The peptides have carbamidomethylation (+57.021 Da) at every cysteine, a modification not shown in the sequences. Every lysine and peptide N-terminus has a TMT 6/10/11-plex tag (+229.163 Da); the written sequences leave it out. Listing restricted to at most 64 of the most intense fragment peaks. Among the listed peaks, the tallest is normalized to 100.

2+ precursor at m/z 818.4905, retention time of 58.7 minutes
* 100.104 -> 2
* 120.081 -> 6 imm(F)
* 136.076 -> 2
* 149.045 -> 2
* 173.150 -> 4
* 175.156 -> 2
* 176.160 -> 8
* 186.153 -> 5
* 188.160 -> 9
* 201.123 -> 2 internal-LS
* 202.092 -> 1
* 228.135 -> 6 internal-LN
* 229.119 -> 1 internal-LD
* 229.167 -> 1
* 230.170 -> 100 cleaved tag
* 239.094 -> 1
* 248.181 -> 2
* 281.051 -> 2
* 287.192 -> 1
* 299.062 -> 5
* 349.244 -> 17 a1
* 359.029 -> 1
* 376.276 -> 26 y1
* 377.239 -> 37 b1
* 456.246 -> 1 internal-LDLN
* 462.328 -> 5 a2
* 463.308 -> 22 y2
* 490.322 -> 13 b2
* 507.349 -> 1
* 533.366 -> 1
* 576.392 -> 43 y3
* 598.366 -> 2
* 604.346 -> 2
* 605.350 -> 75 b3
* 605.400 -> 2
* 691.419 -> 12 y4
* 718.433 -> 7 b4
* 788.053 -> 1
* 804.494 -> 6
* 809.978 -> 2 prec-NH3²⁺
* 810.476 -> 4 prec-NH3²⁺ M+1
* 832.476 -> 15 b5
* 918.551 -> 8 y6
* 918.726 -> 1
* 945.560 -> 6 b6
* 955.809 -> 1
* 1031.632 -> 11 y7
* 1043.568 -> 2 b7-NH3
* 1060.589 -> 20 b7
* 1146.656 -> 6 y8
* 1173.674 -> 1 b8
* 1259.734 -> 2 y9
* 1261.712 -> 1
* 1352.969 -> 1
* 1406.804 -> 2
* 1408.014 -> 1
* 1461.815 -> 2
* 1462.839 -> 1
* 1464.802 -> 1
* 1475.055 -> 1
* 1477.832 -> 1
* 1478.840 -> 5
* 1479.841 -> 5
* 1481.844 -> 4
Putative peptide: FLDLNLDLSK
P(correct): 99%
Molecular formula: C70[13C]8H128N14[15N]2O21
Precursor error: +0.9 ppm
From protein: NADH dehydrogenase [ubiquinone] flavoprotein 3, mitochondrial (Ndufv3, Q8BK30)
Organism: Mus musculus
Cleavage: one end was not made by the enzyme
Stretches of unproven order: none

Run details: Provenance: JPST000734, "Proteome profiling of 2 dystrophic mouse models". Sample source (organism): Mus musculus. Sample details: strain: C57BL/6 background; material: tibialis anterior muscle; health: mixed: healthy and Duchenne muscular dystrophy models; time: 80 weeks of age; multiplexed genotypes: wild type, mdx, mdx52 (3 mice each); fraction: IEF fraction 26. Proteins were cut into peptides with trypsin. Tandem mass spectra were obtained on Q Exactive by means of HCD fragmentation.